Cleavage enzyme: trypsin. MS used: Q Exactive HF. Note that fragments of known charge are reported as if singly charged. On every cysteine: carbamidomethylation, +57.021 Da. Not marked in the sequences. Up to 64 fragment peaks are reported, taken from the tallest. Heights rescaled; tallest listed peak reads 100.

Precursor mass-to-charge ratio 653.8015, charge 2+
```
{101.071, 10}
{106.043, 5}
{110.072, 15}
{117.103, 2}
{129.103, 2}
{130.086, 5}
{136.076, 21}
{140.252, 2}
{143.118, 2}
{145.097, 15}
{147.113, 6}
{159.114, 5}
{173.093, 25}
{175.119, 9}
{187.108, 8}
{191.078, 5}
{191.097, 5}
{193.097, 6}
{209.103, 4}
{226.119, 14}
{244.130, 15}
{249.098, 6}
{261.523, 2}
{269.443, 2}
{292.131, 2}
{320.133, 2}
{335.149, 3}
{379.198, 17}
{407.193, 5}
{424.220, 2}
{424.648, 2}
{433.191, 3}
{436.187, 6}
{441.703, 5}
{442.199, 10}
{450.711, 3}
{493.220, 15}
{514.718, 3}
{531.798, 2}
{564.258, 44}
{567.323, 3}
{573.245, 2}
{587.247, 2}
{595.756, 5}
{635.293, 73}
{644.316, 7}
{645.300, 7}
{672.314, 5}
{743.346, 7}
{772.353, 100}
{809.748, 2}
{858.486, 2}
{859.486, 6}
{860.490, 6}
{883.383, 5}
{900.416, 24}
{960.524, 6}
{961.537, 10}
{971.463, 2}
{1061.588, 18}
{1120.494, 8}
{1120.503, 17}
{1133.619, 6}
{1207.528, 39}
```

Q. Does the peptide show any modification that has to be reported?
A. No modifications to list.

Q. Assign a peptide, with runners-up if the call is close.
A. VSGYQHAAGTCR
Assignment confidence: high, 99%

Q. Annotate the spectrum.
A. 101.071: imm(Q), 110.072: imm(H), 136.076: imm(Y), 159.114: a2, 175.119: y1, 187.108: b2, 209.103: int. HA, 226.119: b3-H2O, 244.130: b3, 292.131: int. YQ, 335.149: y2, 379.198: a4, 407.193: b4, 441.703: y8-H2O++, 442.199: y8-NH3++, 450.711: y8++, 493.220: y4, 564.258: y5, 595.756: y11-NH3++, 635.293: y6, 644.316: a6, 672.314: b6, 743.346: b7, 772.353: y7, 883.383: y8-NH3, 900.416: y8, 1120.494: y10, 1207.528: y11

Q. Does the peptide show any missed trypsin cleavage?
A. No, none.

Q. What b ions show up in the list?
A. b2, b3, b4, b6 and b7.